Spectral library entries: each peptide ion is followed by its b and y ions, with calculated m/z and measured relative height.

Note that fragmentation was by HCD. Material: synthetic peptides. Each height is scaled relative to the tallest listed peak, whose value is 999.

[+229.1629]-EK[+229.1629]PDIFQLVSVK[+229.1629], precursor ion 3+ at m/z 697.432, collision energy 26
-----
331.226 = 20 [y4^2],
358.739 = 50 [b2^2],
359.213 = 20 [b1],
376.276 = 220 [y1],
464.779 = 859 [b4^2],
475.344 = 160 [y2],
521.321 = 120 [b5^2],
562.376 = 649 [y3],
594.855 = 230 [b6^2],
658.884 = 709 [b7^2],
661.445 = 500 [y4],
715.426 = 999 [b8^2],
764.961 = 769 [b9^2],
774.529 = 220 [y5],
808.477 = 230 [b10^2],
858.011 = 50 [b11^2],
866.542 = 40 [y11^2],
902.587 = 80 [y6],
928.550 = 20 [b4],
1041.635 = 20 [b5],
1049.656 = 50 [y7],
1162.740 = 230 [y8],
1188.703 = 50 [b6],
1316.761 = 20 [b7],
1374.819 = 10 [y10]
-----

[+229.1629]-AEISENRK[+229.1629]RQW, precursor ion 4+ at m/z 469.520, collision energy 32
-----
205.097 = 26 [y1],
301.207 = 128 [b1],
372.891 = 794 [y6^3],
423.761 = 205 [y4^2],
430.250 = 999 [b2],
444.916 = 51 [y8^3],
462.942 = 26 [b8^3],
482.611 = 461 [y9^3],
489.257 = 26 [y3],
514.975 = 102 [b9^3],
525.625 = 26 [y10^3],
543.334 = 282 [b3],
558.833 = 26 [y6^2],
630.366 = 128 [b4],
666.870 = 77 [y8^2],
723.412 = 26 [y9^2],
759.409 = 333 [b5],
787.934 = 77 [y10^2]
-----

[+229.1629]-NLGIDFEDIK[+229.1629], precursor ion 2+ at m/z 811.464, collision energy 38
-----
344.213 = 989 [b1],
376.276 = 819 [y1],
457.297 = 320 [b2],
489.360 = 999 [y2],
514.319 = 480 [b3],
604.387 = 190 [y3],
627.403 = 160 [b4],
733.429 = 100 [y4],
742.430 = 490 [b5],
880.498 = 240 [y5],
889.498 = 60 [b6],
995.525 = 110 [y6],
1018.541 = 80 [b7],
1133.568 = 160 [b8],
1165.630 = 100 [y8]
-----

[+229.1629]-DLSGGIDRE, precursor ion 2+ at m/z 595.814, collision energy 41
-----
148.060 = 100 [y1],
304.162 = 789 [y2],
345.197 = 769 [b1],
419.188 = 40 [y3],
458.281 = 240 [b2],
522.288 = 170 [b8^2],
532.273 = 20 [y4],
545.313 = 180 [b3],
589.294 = 50 [y5],
602.335 = 190 [b4],
646.315 = 110 [y6],
659.356 = 999 [b5],
733.348 = 170 [y7],
772.440 = 160 [b6],
846.432 = 649 [y8],
887.467 = 440 [b7]
-----

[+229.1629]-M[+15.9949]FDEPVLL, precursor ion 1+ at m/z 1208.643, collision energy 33
-----
245.186 = 120 [y2],
344.254 = 10 [y3],
377.206 = 470 [b1],
441.307 = 220 [y4],
524.274 = 170 [b2],
570.350 = 20 [y5],
639.301 = 989 [b3],
768.344 = 999 [b4],
832.445 = 10 [y7],
865.396 = 160 [b5],
964.465 = 400 [b6],
1077.549 = 230 [b7]
-----

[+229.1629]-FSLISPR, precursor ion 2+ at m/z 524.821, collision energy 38
-----
175.119 = 545 [y1],
272.172 = 454 [y2],
359.204 = 182 [y3],
377.239 = 363 [b1],
464.271 = 500 [b2],
472.288 = 136 [y4],
577.355 = 999 [b3],
585.372 = 91 [y5],
672.404 = 318 [y6],
690.439 = 500 [b4],
777.471 = 409 [b5]
-----

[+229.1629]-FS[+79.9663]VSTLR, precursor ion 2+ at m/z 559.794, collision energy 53
-----
175.119 = 999 [y1],
288.203 = 110 [y2],
377.239 = 330 [b1],
389.251 = 60 [y3],
476.283 = 60 [y4],
575.351 = 40 [y5]
-----

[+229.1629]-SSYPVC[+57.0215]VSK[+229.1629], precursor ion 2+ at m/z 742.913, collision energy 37
-----
317.202 = 340 [b1],
376.276 = 310 [y1],
404.234 = 629 [b2],
459.768 = 40 [y6^2],
463.308 = 519 [y2],
541.299 = 40 [y7^2],
562.376 = 200 [y3],
567.298 = 789 [b3],
664.350 = 80 [b4],
722.407 = 450 [y4],
763.419 = 220 [b5],
821.475 = 120 [y5],
918.528 = 999 [y6],
923.449 = 210 [b6],
1022.518 = 110 [b7],
1081.591 = 100 [y7],
1109.550 = 70 [b8],
1168.623 = 90 [y8]
-----

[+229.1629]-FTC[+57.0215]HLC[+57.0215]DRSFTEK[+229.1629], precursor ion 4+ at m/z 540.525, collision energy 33
-----
376.276 = 250 [y1],
377.239 = 40 [b1],
388.192 = 350 [b4^2],
440.544 = 30 [b8^3],
444.734 = 80 [b5^2],
462.241 = 10 [y9^3],
469.555 = 20 [b9^3],
478.286 = 140 [b2],
498.787 = 110 [y6^2],
505.318 = 140 [y2],
507.928 = 160 [y10^3],
518.578 = 40 [b10^3],
524.749 = 20 [b6^2],
552.260 = 30 [b11^3],
556.301 = 120 [y7^2],
582.262 = 20 [b7^2],
595.275 = 40 [b12^3],
606.366 = 90 [y3],
636.316 = 999 [y8^2],
638.317 = 460 [b3],
692.858 = 929 [y9^2],
753.434 = 40 [y4],
761.388 = 120 [y10^2],
775.376 = 100 [b4],
777.363 = 30 [b10^2],
827.887 = 20 [b11^2],
840.466 = 30 [y5],
888.460 = 20 [b5]
-----

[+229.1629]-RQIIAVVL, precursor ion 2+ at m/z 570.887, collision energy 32
-----
132.102 = 36 [y1],
231.170 = 164 [y2],
370.753 = 73 [b4^2],
406.271 = 381 [b5^2],
455.805 = 999 [b6^2],
505.340 = 799 [b7^2],
627.414 = 18 [b3],
740.498 = 36 [b4],
811.535 = 145 [b5],
910.604 = 272 [b6],
1009.672 = 36 [b7]
-----

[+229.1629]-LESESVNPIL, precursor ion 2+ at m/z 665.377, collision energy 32
-----
132.102 = 10 [y1],
245.186 = 60 [y2],
342.239 = 240 [y3],
343.254 = 50 [b1],
456.282 = 20 [y4],
472.297 = 50 [b2],
559.329 = 20 [b3],
688.371 = 130 [b4],
775.404 = 350 [b5],
874.472 = 340 [b6],
987.499 = 30 [y9],
988.515 = 999 [b7]
-----

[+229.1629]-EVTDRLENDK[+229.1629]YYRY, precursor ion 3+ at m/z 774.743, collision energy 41
-----
182.081 = 110 [y1],
338.182 = 230 [y2],
359.213 = 999 [b1],
415.732 = 300 [b5^2],
458.281 = 470 [b2],
472.274 = 20 [b6^2],
501.246 = 190 [y3],
511.287 = 350 [y5^2],
536.795 = 160 [b7^2],
559.329 = 250 [b3],
593.817 = 70 [b8^2],
625.822 = 60 [y7^2],
651.330 = 669 [b9^2],
664.309 = 110 [y4],
674.356 = 769 [b4],
690.343 = 30 [y8^2],
746.885 = 70 [y9^2],
824.936 = 190 [y10^2],
830.457 = 70 [b5],
982.507 = 60 [y13^2],
993.023 = 210 [b12^2],
1021.567 = 350 [y5],
1250.637 = 60 [y7],
1301.653 = 120 [b9]
-----

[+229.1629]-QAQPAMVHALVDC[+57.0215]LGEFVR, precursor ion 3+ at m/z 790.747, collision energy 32
-----
120.081 = 40 [F immonium],
175.119 = 150 [y1],
274.187 = 20 [y2],
358.229 = 50 [b1],
421.256 = 100 [y3],
429.266 = 30 [b2],
546.795 = 889 [b8^2],
550.298 = 30 [y4],
557.324 = 350 [b3],
582.313 = 999 [b9^2],
607.320 = 120 [y5],
638.855 = 470 [b10^2],
688.390 = 160 [b11^2],
708.359 = 350 [y12^2],
720.404 = 70 [y6],
725.414 = 300 [b5],
745.903 = 160 [b12^2],
757.893 = 40 [y13^2],
825.918 = 40 [b13^2],
856.455 = 569 [b6],
880.435 = 290 [y7],
882.460 = 60 [b14^2],
907.458 = 30 [y16^2],
910.971 = 30 [b15^2],
955.523 = 829 [b7],
975.492 = 80 [b16^2],
995.461 = 460 [y8],
1049.027 = 30 [b17^2],
1092.582 = 20 [b8],
1094.530 = 509 [y9],
1098.561 = 50 [b18^2],
1207.614 = 559 [y10],
1278.651 = 579 [y11],
1415.710 = 200 [y12],
1514.778 = 40 [y13]
-----

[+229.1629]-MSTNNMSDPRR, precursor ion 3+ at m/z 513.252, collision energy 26
-----
175.119 = 70 [y1],
214.640 = 999 [y3^2],
361.211 = 20 [b1],
381.190 = 10 [y6^2],
428.273 = 60 [y3],
448.243 = 20 [b2],
543.300 = 20 [y4],
549.290 = 30 [b3],
589.273 = 10 [y10^2],
630.332 = 40 [y5],
663.333 = 70 [b4],
682.318 = 40 [b10^2],
761.372 = 10 [y6],
777.376 = 100 [b5],
1110.476 = 420 [b8]
-----